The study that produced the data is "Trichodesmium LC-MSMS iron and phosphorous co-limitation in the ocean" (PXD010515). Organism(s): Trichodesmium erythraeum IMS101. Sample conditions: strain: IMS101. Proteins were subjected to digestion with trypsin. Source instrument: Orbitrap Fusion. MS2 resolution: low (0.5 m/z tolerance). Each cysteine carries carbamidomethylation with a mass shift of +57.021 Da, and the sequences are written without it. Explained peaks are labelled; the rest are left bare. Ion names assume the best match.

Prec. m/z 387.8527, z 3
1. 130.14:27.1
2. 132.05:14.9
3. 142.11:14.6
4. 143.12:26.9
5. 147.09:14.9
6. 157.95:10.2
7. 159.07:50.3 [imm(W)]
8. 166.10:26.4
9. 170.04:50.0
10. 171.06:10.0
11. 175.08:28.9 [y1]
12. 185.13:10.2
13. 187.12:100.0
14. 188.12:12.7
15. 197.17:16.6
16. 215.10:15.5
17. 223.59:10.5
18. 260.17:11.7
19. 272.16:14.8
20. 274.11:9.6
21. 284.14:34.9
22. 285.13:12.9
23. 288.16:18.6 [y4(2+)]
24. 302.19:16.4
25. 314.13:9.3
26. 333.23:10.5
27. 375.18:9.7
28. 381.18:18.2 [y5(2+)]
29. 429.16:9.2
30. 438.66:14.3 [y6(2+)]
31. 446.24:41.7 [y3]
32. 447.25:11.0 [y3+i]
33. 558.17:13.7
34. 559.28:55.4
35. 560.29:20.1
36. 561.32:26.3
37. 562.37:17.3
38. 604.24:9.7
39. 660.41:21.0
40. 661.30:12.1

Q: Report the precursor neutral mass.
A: The expression (m/z − 1.00728) × 3 evaluates to 1160.536 Da.

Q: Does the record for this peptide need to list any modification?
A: No, there is none to report.

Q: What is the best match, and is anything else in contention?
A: WVDWEDRR (prob. 99%)